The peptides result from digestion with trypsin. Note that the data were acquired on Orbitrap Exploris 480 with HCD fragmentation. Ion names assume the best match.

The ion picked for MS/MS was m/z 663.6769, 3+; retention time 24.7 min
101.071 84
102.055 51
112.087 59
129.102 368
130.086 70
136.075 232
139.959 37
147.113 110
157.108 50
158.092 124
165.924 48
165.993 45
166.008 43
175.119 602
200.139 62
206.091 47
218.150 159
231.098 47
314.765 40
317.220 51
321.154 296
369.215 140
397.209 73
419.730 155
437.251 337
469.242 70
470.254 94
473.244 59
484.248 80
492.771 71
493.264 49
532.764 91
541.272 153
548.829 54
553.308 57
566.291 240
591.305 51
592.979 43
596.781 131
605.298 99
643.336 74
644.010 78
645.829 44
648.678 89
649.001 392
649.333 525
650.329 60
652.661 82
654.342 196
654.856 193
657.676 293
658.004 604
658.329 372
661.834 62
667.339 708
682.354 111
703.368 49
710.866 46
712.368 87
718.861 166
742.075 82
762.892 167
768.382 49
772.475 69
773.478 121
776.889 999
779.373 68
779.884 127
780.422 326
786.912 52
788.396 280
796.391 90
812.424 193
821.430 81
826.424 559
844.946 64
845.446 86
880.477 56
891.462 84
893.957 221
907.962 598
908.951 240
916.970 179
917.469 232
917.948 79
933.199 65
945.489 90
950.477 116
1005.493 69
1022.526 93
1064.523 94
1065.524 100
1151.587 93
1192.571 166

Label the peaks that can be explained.
mz,ion
175.119,y1 +R
437.251,y3 +VY
566.291,y4 +E
667.339,y5 +T
780.422,y6 +L
1022.526,y8 +NQ
1151.587,y9 +E
654.342,y10++ +R
718.861,y11++ +E
592.979,y14+++ +AIR
397.209,b4
553.308,b5 +R
682.354,b6 +E
419.730,b7++ +R
484.248,b8++ +E
541.272,b9++ +N
605.298,b10++ +Q
661.834,b11++ +L
712.368,b12++ +T
776.889,b13++ +E
826.424,b14++ +V
907.962,b15++ +Y
157.108,y1-H2O
158.092,y1-NH3
321.154,y2-NH3
649.333,y5-H2O
891.462,y7-NH3
1005.493,y8-NH3
645.829,y10-NH3++
788.396,y12-NH3++
844.946,y13-NH3++
821.430,b7-NH3
950.477,b8-NH3
1064.523,b9-NH3
532.764,b9-NH3++
1192.571,b10-NH3
596.781,b10-NH3++
703.368,b12-H2O++
768.382,b13-NH3++
369.215,a4
657.676,p-H2O+++
658.004,p-NH3+++
231.098,int TE
101.071,imm. Q
102.055,imm. E
112.087,imm. R-NH3
136.075,imm. Y
845.446,y13-NH3++ 13C
1065.524,b9-NH3 13C

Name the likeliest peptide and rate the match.
1. (-17.03)-QTAIRERENQLTEVYR [high]